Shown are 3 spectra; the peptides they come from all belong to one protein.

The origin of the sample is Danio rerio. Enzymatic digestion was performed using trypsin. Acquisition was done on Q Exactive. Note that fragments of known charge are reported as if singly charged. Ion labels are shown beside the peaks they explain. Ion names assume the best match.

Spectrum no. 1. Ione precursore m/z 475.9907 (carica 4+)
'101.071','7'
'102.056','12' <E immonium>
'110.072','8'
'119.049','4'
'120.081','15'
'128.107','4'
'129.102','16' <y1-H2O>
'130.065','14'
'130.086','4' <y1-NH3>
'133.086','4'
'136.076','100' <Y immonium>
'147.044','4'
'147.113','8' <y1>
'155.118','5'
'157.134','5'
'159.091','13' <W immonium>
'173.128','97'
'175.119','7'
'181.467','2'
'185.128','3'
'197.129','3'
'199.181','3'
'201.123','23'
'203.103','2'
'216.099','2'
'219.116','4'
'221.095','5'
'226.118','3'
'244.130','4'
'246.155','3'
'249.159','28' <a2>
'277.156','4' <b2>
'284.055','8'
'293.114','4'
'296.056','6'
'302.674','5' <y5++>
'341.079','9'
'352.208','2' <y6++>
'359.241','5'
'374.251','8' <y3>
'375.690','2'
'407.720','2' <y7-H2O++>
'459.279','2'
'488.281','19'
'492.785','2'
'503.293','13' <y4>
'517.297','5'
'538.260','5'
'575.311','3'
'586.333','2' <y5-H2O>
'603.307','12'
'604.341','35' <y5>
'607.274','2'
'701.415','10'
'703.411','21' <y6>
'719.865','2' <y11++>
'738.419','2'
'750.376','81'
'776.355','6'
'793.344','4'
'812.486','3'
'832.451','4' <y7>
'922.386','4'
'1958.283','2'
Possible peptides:
1. YLADKYEWEVTEARK [0.99]

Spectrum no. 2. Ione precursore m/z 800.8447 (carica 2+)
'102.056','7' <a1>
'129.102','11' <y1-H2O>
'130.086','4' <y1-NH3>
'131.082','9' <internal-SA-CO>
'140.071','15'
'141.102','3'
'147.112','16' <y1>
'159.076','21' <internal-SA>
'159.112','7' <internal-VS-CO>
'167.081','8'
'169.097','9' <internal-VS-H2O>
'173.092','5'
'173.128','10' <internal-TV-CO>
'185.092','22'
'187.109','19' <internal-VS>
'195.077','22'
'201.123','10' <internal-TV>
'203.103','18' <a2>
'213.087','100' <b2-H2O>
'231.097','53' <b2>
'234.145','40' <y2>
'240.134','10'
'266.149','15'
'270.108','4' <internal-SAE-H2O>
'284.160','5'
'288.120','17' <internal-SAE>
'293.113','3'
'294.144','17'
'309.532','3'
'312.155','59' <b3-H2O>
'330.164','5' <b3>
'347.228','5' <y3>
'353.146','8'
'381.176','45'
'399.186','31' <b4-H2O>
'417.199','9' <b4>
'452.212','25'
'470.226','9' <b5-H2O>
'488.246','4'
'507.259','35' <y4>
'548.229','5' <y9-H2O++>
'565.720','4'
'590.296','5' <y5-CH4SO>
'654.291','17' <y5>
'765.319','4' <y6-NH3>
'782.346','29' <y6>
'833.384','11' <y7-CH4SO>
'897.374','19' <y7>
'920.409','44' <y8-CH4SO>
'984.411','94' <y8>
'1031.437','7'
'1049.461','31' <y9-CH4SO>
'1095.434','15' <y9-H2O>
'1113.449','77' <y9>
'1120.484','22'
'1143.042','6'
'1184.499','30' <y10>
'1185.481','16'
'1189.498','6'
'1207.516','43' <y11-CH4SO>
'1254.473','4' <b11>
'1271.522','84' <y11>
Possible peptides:
1. ETVSAESDQM[+15.9949]C[+57.0215]LSK [0.99]

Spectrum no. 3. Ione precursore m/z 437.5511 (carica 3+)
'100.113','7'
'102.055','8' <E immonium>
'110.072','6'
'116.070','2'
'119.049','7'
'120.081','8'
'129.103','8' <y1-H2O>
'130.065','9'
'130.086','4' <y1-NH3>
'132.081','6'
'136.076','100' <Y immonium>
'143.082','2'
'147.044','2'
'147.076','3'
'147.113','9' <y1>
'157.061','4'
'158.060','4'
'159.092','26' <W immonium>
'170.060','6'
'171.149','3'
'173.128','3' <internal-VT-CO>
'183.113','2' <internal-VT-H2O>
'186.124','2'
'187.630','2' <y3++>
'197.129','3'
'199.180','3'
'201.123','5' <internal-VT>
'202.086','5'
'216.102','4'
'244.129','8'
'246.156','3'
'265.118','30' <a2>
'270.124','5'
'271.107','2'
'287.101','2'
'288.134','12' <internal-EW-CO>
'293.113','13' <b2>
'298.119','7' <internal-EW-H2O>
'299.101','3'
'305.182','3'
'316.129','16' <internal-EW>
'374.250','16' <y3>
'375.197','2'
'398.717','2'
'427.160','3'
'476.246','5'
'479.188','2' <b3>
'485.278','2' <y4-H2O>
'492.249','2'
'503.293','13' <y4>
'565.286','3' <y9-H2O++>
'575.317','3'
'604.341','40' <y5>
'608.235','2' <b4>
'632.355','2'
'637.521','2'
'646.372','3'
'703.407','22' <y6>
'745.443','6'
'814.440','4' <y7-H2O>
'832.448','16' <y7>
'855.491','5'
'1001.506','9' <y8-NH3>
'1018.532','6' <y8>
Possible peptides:
1. YEWEVTEARK [0.99]

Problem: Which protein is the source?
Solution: Elongation factor 2b (eef2b, Q6P3J5).

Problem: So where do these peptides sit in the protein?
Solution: ETVSAESDQMCLSK (581-594), YLADKYEWEVTEARK (634-648), YEWEVTEARK (639-648).

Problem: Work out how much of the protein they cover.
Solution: Residue count: 29 covered of 858 total (3%).